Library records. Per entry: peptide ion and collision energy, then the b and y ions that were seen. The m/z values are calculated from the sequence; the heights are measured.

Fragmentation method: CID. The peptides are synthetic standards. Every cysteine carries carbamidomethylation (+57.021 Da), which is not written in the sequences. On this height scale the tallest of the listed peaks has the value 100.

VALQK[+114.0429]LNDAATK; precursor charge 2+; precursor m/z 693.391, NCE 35
{248.160, 7%} y2+
{284.197, 4%} b3+
{319.198, 7%} y3+
{384.242, 1%} b6++
{390.235, 18%} y4+
{412.255, 5%} b4+
{487.767, 3%} y8++
{505.262, 11%} y5+
{534.296, 3%} b9++
{551.796, 16%} y9++
{569.814, 3%} b10++
{608.338, 100%} y10++
{619.305, 38%} y6+
{620.338, 8%} b11++
{643.857, 17%} y11++
{654.393, 20%} b5+
{732.389, 50%} y7+
{767.477, 17%} b6+
{881.520, 7%} b7+
{974.527, 41%} y8+
{996.547, 13%} b8+
{1067.584, 8%} b9+
{1102.585, 10%} y9+
{1138.621, 11%} b10+
{1215.669, 4%} y10+
{1239.669, 8%} b11+

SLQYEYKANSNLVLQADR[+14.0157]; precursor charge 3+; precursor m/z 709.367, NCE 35
{304.162, 5%} y2+
{308.674, 3%} y5++
{329.182, 4%} b3+
{358.208, 4%} y6++
{375.199, 13%} y3+
{414.751, 1%} y7++
{456.727, 1%} b7++
{492.245, 4%} b4+
{503.257, 38%} y4+
{515.288, 1%} y9++
{549.267, 2%} b9++
{572.309, 2%} y10++
{592.783, 3%} b10++
{607.828, 2%} y11++
{616.341, 100%} y5+
{621.288, 9%} b5+
{649.804, 13%} b11++
{671.875, 6%} y12++
{715.410, 25%} y6+
{753.407, 12%} y13++
{755.880, 71%} b13++
{784.351, 8%} b6+
{812.422, 36%} b14++
{817.928, 5%} y14++
{828.494, 7%} y7+
{876.452, 8%} b15++
{899.460, 42%} y15++
{912.446, 24%} b7+
{942.537, 3%} y8+
{963.489, 18%} y16++
{969.484, 5%} b17++
{983.483, 2%} b8+
{1029.569, 1%} y9+
{1097.526, 3%} b9+
{1184.558, 2%} b10+
{1298.601, 2%} b11+
{1411.685, 2%} b12+
{1510.754, 1%} b13+

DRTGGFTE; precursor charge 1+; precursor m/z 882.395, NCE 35
{611.267, 1%} y6+
{634.294, 1%} b6+
{735.342, 6%} b7+
{767.368, 100%} y7+

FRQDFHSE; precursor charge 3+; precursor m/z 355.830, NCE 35
{148.060, 14%} y1+
{152.592, 5%} b2++
{216.621, 24%} b3++
{235.092, 22%} y2+
{260.114, 5%} y4++
{274.135, 59%} b4++
{304.177, 32%} b2+
{317.627, 14%} y5++
{347.669, 5%} b5++
{372.151, 35%} y3+
{381.656, 11%} y6++
{416.198, 27%} b6++
{432.235, 11%} b3+
{459.707, 100%} y7++
{519.220, 35%} y4+
{547.262, 8%} b4+
{634.247, 14%} y5+